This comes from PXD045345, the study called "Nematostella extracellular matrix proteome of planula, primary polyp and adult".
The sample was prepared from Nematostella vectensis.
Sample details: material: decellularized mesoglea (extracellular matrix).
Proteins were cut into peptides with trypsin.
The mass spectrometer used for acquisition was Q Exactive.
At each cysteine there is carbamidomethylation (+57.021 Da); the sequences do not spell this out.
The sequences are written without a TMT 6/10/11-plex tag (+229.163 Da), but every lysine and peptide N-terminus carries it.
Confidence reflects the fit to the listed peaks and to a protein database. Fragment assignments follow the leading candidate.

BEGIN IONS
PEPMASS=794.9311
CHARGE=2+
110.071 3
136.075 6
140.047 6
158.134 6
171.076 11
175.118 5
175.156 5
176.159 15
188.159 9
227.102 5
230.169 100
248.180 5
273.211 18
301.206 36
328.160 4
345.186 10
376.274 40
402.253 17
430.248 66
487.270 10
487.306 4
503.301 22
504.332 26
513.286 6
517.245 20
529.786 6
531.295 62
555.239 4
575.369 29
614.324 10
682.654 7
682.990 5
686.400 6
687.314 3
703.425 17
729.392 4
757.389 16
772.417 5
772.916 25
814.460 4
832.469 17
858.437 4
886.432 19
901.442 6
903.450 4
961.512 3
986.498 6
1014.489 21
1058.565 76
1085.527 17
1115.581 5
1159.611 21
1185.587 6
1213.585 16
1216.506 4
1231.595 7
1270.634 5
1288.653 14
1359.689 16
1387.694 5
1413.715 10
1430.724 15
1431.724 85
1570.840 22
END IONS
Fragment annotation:
227.102: PE internal
230.169: tag ion
273.211: a1
301.206: b1
328.160: QAQ internal
376.274: y1
402.253: a2
430.248: b2
487.306: y2-17
503.301: a3
504.332: y2
513.286: b3-18
529.786: y7^2
531.295: b3
555.239: PEEQA internal
575.369: y3
686.400: y4-17
703.425: y4
729.392: a5
757.389: b5
814.460: y5-18
832.469: y5
858.437: a6
886.432: b6
961.512: y6
986.498: a7
1014.489: b7
1058.565: y7
1085.527: b8
1159.611: y8
1185.587: a9
1213.585: b9
1270.634: y9-18
1288.653: y9
Peptide: AETPEEQAQK
Posterior probability: 99%
Runners-up: none
PTMs: only the fixed ones | Molecular formula: C62[13C]8H115N15[15N]2O24 | Mass error: -2.1 ppm | Backbone bonds with an ion: 9 of 9 | Neutral mass: 1587.848 Da | Order taken from the database: none